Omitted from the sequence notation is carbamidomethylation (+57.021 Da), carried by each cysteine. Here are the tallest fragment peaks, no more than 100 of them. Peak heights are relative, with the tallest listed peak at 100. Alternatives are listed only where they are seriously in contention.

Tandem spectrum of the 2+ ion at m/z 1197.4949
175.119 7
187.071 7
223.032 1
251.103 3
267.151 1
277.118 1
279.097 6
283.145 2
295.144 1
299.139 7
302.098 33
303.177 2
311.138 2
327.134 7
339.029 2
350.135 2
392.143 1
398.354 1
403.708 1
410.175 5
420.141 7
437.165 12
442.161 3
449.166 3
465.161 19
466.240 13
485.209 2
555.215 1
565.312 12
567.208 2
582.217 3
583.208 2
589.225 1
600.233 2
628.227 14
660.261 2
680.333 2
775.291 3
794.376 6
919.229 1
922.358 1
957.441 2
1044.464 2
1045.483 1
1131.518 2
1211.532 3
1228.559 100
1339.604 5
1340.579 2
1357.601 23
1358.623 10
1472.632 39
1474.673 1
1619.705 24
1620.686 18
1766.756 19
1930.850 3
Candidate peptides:
  DADYYFFDEPSSYNDVYQR (0.99)
Monoisotopic mass: 2392.9760 Da
Error: -0.3 ppm
Matched intensity: 85%
Backbone bonds with an ion: 17 of 18
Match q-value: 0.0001
From protein: ABC transporter-related RNase L inhibitor (NVIE_017610, A0A060HHF1)
Position in protein: 238-256
Precursor neutral mass: 2392.975 Da
Assigned peaks:
ion	m/z
y1	175.119
y2	303.177
y3	466.240
y4	565.312
y5	680.333
y6	794.376
y7	957.441
y8	1044.464
y9	1131.518
y10	1228.559
y11	1357.601
y12	1472.632
y13	1619.705
y14	1766.756
b2	187.071
b3	302.098
b4	465.161
b5	628.227
b6	775.291
b7	922.358
y10-NH3	1211.532
y11-H2O	1339.604
y11-NH3	1340.579
a4	437.165
a5	600.233
int SY	251.103
int FF-CO	267.151
int DY	279.097
int YF-CO	283.145
int FF	295.144
int YY-CO	299.139
int YF	311.138
int YY	327.134
int ADY	350.135
int FDE	392.143
int DYY	442.161
int DYYF	589.225

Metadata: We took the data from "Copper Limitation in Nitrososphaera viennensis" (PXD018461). Sample organism: Nitrososphaera viennensis EN76. Experimental condition: strain: EN76; material: cells; treatment: copper limitation (TETA chelator); time: 13 days; extract: TRIzol protein extract. Proteolytic enzyme: trypsin. Instrument for these spectra: Q Exactive Plus. Multiply charged fragments may be listed at their singly charged m/z, since the data were charge-deconvoluted.